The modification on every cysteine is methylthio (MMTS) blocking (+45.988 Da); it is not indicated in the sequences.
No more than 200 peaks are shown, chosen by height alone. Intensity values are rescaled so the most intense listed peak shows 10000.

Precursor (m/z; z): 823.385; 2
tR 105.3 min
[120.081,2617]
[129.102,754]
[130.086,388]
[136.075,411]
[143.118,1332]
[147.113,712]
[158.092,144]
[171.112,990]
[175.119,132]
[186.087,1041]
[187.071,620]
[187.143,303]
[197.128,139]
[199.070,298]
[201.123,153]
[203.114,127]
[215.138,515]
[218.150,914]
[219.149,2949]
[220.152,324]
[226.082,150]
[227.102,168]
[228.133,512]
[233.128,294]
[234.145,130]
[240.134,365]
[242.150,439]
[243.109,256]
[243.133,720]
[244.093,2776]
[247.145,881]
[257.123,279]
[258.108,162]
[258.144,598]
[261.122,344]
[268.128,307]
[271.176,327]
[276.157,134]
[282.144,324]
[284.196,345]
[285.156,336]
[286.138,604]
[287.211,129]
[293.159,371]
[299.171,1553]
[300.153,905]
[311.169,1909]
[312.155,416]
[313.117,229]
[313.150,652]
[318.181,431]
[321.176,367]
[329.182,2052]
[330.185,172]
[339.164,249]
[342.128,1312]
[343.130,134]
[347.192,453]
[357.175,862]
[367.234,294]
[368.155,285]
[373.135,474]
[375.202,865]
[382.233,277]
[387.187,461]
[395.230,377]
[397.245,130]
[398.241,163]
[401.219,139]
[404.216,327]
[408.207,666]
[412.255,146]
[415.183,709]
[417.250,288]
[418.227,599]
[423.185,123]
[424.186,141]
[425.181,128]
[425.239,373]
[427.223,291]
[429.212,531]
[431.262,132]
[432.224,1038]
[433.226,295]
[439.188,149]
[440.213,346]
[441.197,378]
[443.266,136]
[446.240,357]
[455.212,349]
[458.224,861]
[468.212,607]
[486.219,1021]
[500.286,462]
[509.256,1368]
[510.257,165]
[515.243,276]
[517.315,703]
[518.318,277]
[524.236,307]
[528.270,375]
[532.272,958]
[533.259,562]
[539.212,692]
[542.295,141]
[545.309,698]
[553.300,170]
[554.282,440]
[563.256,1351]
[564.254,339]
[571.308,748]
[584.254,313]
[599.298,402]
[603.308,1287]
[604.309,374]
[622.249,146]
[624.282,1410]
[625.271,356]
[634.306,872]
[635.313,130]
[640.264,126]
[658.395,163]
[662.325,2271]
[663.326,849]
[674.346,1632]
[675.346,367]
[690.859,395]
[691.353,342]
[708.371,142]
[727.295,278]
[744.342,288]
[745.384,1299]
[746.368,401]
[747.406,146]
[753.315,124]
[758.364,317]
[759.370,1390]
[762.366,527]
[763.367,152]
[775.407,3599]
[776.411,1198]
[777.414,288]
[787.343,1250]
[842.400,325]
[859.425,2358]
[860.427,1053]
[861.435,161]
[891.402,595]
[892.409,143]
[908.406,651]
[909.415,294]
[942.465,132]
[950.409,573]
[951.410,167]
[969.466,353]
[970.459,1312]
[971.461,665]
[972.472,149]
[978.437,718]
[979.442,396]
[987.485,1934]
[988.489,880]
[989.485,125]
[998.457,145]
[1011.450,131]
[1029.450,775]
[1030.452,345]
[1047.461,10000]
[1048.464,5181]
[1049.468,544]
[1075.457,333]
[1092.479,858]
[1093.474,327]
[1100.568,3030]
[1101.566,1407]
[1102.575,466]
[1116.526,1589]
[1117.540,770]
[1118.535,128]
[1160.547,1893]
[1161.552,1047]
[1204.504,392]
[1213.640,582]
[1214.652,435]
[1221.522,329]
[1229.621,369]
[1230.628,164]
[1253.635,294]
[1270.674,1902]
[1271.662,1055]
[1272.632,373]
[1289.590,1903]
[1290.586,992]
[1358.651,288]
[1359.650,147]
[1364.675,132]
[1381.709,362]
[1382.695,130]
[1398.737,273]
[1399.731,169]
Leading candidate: ADGIELPYYDTSSSK
Confidence in the match: 0.99
Modified residues: none; Chemical formula: C72H108N16O28; Calculated mass: 1644.7519 Da; Backbone bonds with an ion: 13 of 14; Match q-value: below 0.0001; Protein match: Arrestin-related trafficking adapter 6 (ALY1, P36117); Residues: 692-706; Precursor neutral mass: 1644.755 Da
Fragment annotation: y1 = 147.113, y2 = 234.145, y3 = 321.176, y4 = 408.207, y5 = 509.256, y6 = 624.282, y7 = 787.343, y8 = 950.409, y9 = 1047.461, y9^2 = 524.236, y10 = 1160.547, y11 = 1289.590, b2 = 187.071, b3 = 244.093, b4 = 357.175, b5 = 486.219, b6 = 599.298, b8 = 859.425, y1-18 = 129.102, y1-17 = 130.086, y9-18 = 1029.450, b3-18 = 226.082, b4-18 = 339.164, b5-18 = 468.212, a4 = 329.182, a5 = 458.224, a6 = 571.308, internal GIE-18 = 282.144, internal DGI = 286.138, internal GIE = 300.153, internal DGIE = 415.183, internal PYY = 424.186, internal PYYD = 539.212, internal PYYDT = 640.264, internal PYYDTS = 727.295, immonium Y = 136.075, a4 13C = 330.185, y5 13C = 510.257, b8 13C = 860.427, b8 13C2 = 861.435, y8 13C = 951.410, y9-18 13C = 1030.452, y9 13C = 1048.464, y9 13C2 = 1049.468, y10 13C = 1161.552, y11 13C = 1290.586

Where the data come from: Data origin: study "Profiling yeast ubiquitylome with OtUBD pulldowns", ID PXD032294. Species: Saccharomyces cerevisiae. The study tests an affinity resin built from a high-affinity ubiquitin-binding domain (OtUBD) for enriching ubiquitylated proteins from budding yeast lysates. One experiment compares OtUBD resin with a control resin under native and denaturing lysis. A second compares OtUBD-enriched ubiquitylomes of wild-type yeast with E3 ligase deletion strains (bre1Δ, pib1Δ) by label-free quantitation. Conditions of this sample: material: whole cell lysate, affinity pulldown eluate; medium: YPD; time: mid-exponential phase. The protease here was trypsin. Instrument used: Q Exactive.